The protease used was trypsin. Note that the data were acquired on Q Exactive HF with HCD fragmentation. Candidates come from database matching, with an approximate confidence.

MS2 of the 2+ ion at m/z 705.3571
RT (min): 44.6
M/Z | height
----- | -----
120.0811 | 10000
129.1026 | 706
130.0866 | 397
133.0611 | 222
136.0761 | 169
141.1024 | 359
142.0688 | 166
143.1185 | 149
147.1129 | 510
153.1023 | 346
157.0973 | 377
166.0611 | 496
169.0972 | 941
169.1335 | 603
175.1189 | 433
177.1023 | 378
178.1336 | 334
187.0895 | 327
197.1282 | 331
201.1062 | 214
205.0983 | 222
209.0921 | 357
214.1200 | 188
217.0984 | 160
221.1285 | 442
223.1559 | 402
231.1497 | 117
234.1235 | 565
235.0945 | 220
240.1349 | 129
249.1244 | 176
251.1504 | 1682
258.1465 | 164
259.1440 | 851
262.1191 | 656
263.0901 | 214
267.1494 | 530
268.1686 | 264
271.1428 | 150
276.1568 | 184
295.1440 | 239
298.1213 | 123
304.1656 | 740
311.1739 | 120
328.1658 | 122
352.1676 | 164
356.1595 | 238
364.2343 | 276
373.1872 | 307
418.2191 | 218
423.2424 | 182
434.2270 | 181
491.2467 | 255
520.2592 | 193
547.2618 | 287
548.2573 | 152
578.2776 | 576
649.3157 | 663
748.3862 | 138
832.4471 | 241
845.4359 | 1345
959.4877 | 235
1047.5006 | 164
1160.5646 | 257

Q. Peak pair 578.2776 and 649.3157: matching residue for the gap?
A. A residue mass of 71.0371, that of alanine (A), matches the observed gap of 71.0381.

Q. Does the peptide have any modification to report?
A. No, there is none to report.

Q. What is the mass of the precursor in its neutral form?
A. 1408.700 Da, which is the difference m/z − 1.00728 multiplied by 2.

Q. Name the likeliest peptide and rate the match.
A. VGFFNPVASGSAEK
Estimated confidence: 99%

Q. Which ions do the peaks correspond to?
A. imm F 120.0811, a2 129.1026, y1-NH3 130.0866, y1 147.1129, b2 157.0973, internal PV-CO 169.1335, internal GF-CO 177.1023, internal PV 197.1282, internal GF 205.0983, internal FN-CO 234.1235, y2-H2O 258.1465, internal FN 262.1191, internal FF-CO 267.1494, y2 276.1568, internal FF 295.1440, b3 304.1656, internal NPV 311.1739, internal GFF 352.1676, y4 434.2270, y5 491.2467, b5-H2O 547.2618, b5-NH3 548.2573, y6 578.2776, y7 649.3157, y8 748.3862, y9 845.4359, y10 959.4877